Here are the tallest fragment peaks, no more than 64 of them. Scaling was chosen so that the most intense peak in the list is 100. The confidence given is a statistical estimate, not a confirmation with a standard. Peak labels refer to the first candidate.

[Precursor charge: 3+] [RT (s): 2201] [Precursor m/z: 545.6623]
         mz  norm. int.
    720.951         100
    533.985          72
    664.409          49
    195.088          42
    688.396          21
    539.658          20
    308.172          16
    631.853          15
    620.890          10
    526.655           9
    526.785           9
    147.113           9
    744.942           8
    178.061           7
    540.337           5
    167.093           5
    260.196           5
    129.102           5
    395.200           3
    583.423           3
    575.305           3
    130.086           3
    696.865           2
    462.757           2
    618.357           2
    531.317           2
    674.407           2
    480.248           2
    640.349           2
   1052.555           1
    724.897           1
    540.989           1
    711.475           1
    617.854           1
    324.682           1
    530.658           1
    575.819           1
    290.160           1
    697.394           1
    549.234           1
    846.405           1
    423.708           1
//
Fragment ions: 147.113 is y1+, 260.196 is y2+, 583.423 is y5+, 711.475 is y6+, 620.890 is y10++, 664.409 is y11++, 720.951 is y12++, 526.655 is y13+++, 195.088 is b2+, 308.172 is b3+, 395.200 is b4+, 324.682 is b6++, 462.757 is b8++, 1052.555 is b9+, 526.785 is b9++, 631.853 is b11++, 688.396 is b12++, 744.942 is b13++, 129.102 is y1-H2O+, 130.086 is y1-NH3+, 290.160 is b3-H2O+, 167.093 is a2+, 539.658 is prec-H2O+++
Matches:
#1 GHLSPRYIQPLLLK, secure, 99%
Modifications: none | Chemical formula: C77H127N21O18 | Monoisotopic mass: 1633.9668 Da | Mass error: -1.1 ppm | Matched intensity: 76% | Cleavages seen: 10 of 13 | Order not shown by the fragments: P5-R6, Y7-I8, P10-L11

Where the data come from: Recorded for this sample: run type: standard. Fragmentation: HCD. The peptides are synthetic standards.